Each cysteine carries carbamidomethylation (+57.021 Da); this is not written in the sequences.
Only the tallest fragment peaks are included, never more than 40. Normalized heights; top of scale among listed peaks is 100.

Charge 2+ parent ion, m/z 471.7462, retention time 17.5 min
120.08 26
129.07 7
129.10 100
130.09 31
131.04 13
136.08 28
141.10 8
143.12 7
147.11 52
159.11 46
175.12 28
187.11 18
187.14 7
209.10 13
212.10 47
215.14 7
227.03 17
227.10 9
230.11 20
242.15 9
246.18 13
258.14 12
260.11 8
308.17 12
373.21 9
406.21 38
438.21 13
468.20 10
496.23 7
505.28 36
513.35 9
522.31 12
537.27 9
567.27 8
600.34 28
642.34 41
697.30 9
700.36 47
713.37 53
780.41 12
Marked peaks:
y1-18 129.10
y1-17 130.09
b1 131.04
y1 147.11
int AH 209.10
b2-18 212.10
b2 230.11
y2 246.18
int VC 260.11
int VAH 308.17
y3 406.21
b4 438.21
int AHVC 468.20
int HVCV 496.23
y4 505.28
b5 537.27
y5 642.34
y6 713.37
Top hit: (+43.01)-SVAHVCVK
Match confidence: 90%
Alternatives: -
Modified residues: carbamylation on the N-terminus
Elemental formula: C39H67N13O12S
Monoisotopic mass: 941.4753 Da
Precursor error: +2.7 ppm
Explained intensity: 59%
Taxon: Homo sapiens
Precursor neutral mass: 941.478 Da
Residues whose order the peaks leave open: none

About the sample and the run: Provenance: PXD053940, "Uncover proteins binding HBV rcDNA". Species sampled: Homo sapiens. Experimental condition: strain: HepG2-NTCP-K7; material: cell extract; time: 5 min; extract: streptavidin bead pull-down, urea elution. The digesting enzyme was trypsin. Tandem mass spectra were obtained on Orbitrap Exploris 480 by means of HCD fragmentation.